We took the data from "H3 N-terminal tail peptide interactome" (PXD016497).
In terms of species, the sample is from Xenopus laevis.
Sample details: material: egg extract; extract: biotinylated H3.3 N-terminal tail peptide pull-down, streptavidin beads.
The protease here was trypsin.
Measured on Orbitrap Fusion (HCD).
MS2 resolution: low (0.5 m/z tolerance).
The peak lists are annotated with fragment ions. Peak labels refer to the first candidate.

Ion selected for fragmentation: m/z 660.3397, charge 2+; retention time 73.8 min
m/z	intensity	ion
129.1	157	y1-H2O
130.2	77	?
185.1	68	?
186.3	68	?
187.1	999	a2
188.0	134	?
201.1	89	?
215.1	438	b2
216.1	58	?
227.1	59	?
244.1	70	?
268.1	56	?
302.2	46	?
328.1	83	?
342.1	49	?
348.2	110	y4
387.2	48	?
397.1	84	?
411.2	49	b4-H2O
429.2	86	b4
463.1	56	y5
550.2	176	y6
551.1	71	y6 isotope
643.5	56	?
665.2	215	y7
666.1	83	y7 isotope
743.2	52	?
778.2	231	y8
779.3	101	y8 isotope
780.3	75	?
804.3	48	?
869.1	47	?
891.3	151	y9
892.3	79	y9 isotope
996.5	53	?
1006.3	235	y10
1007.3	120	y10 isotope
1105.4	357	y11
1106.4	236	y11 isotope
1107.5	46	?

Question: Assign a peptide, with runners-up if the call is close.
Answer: {"TIVDLLDSDGSGK": 0.99}

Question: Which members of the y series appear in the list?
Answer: y4, y5, y6, y7, y8, y9, y10 and y11.

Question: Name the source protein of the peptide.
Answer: Calpain-2 catalytic subunit (capn2.L, Q6P415), residues 578 to 590 (other genes whose proteins hold it: 1).